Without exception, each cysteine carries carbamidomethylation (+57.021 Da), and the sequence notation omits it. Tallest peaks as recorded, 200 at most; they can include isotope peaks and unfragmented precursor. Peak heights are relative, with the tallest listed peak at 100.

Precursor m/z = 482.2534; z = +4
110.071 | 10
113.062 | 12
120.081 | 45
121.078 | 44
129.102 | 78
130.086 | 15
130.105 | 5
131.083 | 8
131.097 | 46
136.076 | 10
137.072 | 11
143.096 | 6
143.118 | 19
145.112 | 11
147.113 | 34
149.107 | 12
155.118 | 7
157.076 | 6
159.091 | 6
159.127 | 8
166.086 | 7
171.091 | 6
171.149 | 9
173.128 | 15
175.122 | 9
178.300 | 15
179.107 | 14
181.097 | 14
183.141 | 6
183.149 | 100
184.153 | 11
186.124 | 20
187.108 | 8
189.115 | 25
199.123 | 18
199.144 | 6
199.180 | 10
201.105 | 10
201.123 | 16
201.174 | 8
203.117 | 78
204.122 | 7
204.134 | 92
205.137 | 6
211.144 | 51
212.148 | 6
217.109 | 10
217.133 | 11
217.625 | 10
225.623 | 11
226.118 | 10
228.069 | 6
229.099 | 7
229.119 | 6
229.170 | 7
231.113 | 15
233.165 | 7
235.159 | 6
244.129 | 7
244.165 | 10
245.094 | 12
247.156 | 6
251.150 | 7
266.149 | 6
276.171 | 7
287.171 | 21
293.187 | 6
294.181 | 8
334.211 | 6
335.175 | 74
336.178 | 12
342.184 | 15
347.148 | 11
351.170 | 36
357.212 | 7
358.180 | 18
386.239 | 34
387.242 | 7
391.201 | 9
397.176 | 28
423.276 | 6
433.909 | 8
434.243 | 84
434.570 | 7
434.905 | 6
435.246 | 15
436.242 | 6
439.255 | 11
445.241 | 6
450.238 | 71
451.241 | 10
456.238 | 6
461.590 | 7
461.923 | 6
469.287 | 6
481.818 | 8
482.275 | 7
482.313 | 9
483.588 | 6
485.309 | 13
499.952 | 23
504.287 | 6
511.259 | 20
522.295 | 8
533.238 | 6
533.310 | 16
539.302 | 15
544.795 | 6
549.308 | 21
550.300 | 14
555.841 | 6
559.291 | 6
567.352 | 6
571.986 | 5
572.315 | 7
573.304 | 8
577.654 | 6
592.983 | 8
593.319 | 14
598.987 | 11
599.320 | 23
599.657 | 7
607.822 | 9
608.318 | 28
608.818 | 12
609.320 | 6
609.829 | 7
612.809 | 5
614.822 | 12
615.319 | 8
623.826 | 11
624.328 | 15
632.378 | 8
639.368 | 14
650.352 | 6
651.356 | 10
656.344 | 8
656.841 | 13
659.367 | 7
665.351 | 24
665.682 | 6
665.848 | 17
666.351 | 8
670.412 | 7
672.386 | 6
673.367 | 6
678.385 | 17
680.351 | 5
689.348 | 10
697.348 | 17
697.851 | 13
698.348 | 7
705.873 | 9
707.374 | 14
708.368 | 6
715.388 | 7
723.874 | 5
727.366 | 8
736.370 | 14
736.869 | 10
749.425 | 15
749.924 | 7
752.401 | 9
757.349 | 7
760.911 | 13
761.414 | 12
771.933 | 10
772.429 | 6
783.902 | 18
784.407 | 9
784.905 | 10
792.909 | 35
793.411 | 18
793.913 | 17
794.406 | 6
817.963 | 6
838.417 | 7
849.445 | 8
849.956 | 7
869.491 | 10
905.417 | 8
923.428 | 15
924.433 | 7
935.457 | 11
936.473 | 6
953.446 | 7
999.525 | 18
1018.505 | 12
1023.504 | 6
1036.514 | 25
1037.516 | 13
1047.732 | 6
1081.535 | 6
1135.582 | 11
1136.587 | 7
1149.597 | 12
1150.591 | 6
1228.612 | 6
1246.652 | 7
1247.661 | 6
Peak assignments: 120.08 = imm(F) | 129.10 = y1-H2O | 130.09 = y1-NH3 | 130.11 = y1-H2O+i | 147.11 = y1 | 186.12 = y2-H2O | 187.11 = y2-NH3 | 201.11 = a2 | 204.13 = y2 | 205.14 = y2+i | 217.11 = y4-NH3^2 | 225.62 = y4^2 | 229.10 = b2 | 287.17 = y3-CH4SO | 342.18 = b3 | 351.17 = y3 | 357.21 = int(IDK) | 386.24 = y4-CH4SO | 387.24 = y4-CH4SO+i | 391.20 = int(DKF) | 439.26 = int(PIID) | 450.24 = y4 | 451.24 = y4+i | 485.31 = y5-CH4SO | 504.29 = int(IDKF) | 544.80 = b9^2 | 549.31 = y5 | 567.35 = int(PIIDK) | 598.99 = y16^3 | 599.32 = y16^3+i | 599.66 = y16^3+2i | 650.35 = y6 | 680.35 = b12-H2O^2 | 689.35 = b12^2 | 707.37 = y7 | 708.37 = y7+i | 727.37 = y13-H2O^2 | 736.37 = y13^2 | 736.87 = y13^2+i | 760.91 = y14-CH4SO^2 | 761.41 = y14-CH4SO^2+i | 783.90 = y14-H2O^2 | 784.41 = y14-H2O^2+i | 784.91 = y14-H2O^2+2i | 792.91 = y14^2 | 793.41 = y14^2+i | 793.91 = y14^2+2i | 794.41 = y14^2+3i | 838.42 = y8 | 849.45 = y15^2 | 849.96 = y15^2+i | 953.45 = y9 | 1081.54 = y10 | 1228.61 = y11
Best hit: MPIIDKFKDMGTVVM[Oxidation]GK (85%); MPIIDKFKDM[Oxidation]GTVVMGK (15%)
Positional isomers that this scan does not fully resolve.
Chemical formula: C85H144N20O24S3
Mass error: +1.1 ppm
Share of listed intensity explained: 33%
Observed mass: 1924.984 Da

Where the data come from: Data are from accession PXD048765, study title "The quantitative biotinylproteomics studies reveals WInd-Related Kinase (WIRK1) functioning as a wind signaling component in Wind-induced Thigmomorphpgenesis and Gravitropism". Sample organism: Arabidopsis thaliana. Conditions of this sample: material: aerial parts; treatment: wind 4 m/s for 5 min; genotype: MKK1-TurboID transgenic. The instrument was Orbitrap Fusion Lumos.